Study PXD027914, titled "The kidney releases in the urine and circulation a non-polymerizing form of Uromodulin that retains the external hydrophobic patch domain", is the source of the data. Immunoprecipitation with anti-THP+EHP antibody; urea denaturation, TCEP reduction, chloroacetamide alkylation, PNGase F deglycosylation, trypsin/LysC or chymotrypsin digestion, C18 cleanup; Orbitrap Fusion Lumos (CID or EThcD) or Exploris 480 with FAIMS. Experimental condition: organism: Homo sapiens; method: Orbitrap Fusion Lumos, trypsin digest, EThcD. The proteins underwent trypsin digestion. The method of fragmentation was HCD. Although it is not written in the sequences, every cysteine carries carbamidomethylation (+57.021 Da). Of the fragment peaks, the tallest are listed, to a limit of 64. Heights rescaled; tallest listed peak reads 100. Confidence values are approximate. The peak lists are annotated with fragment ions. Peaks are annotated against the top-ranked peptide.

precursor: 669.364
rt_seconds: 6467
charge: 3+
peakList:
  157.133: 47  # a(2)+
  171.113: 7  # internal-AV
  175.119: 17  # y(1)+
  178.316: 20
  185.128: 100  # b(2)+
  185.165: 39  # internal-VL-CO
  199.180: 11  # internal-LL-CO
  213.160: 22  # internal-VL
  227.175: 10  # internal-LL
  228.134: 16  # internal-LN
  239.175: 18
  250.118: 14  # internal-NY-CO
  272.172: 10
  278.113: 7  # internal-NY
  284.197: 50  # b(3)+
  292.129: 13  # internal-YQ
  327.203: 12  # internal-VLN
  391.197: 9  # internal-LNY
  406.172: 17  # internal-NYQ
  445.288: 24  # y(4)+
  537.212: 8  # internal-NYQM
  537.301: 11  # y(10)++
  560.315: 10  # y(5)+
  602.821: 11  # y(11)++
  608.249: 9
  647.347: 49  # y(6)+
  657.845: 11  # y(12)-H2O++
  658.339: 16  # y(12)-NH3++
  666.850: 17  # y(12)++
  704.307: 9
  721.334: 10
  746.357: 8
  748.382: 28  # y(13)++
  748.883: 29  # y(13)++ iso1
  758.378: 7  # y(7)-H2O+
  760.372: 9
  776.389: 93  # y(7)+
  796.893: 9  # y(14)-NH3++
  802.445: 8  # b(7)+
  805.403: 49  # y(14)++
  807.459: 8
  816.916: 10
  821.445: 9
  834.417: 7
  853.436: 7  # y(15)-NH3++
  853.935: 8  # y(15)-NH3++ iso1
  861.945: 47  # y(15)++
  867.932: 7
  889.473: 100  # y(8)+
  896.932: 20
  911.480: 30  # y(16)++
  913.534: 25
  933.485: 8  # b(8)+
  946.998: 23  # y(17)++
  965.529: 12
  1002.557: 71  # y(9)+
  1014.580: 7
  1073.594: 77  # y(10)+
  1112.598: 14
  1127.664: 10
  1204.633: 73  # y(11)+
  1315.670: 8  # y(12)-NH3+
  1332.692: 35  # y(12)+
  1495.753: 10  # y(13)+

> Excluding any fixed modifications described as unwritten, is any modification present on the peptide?
No, none to report.

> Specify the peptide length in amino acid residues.
The peptide has 18 residues.

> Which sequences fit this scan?
IAVLNYQMALLESDAAKR [high, 99%]

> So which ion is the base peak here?
Ion: y(8)+. m/z: 889.473. Corresponds to the last 8 residues (LESDAAKR), charge 1+.